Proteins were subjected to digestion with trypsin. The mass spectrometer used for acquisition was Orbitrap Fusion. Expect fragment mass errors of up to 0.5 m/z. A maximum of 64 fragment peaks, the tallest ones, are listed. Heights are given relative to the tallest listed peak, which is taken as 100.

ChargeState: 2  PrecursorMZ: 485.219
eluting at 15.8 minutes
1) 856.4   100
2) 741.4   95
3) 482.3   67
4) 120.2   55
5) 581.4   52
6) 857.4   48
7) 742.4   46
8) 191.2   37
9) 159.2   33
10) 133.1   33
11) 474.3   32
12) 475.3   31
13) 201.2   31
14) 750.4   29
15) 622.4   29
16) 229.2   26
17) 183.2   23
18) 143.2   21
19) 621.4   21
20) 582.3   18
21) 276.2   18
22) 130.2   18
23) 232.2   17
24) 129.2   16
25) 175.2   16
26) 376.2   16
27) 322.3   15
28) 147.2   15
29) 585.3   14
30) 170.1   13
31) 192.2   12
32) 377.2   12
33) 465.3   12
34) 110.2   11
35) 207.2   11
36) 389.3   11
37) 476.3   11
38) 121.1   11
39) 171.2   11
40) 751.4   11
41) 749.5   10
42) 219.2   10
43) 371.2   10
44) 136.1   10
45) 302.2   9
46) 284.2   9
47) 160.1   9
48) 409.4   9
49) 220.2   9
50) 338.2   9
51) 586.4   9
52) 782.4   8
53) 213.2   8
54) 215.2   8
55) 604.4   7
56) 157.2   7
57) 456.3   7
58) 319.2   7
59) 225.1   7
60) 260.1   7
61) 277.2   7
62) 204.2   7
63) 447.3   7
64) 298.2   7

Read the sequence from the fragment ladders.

The precursor ion (m/z 485.219, charge 2+) has a neutral mass of 968.423 Da.

The y ladder begins at 19.018 (water plus a proton) and is read from the C-terminus:
y1 175.2: +156.2 = R
y2 322.3: +147.1 = F
y3 482.3: +160.0 = C(+57.02)
y4 581.4: +99.1 = V
y5 741.4: +160.0 = C(+57.02)
y6 856.4: +115.0 = D
From: last y ion; to: whole peptide (MH+); difference: 113.0 = L/I

b series (read from the N-terminus; start 1.007, a proton):
b2 229.2: +228.2 = a gap that fits D + L/I, or E + V, or M + P, or N + N (order open)
b3 389.3: +160.1 = C(+57.02)

Match = LDC[Carbamidomethyl]VC[Carbamidomethyl]FR, mass (calc.) = 968.421 Da. The masses do not tell L from I, so that choice is not read from the ladders.

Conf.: near certain
Marked peaks: 175.2 (y(1)), 322.3 (y(2)), 482.3 (y(3)), 581.4 (y(4)), 741.4 (y(5)), 856.4 (y(6)), 229.2 (b(2)), 389.3 (b(3)), 157.2 (y(1)-H2O), 465.3 (y(3)-NH3), 371.2 (b(3)-H2O), 201.2 (a(2)), 120.2 (imm(F)), 582.3 (y(4) iso1), 742.4 (y(5) iso1), 857.4 (y(6) iso1)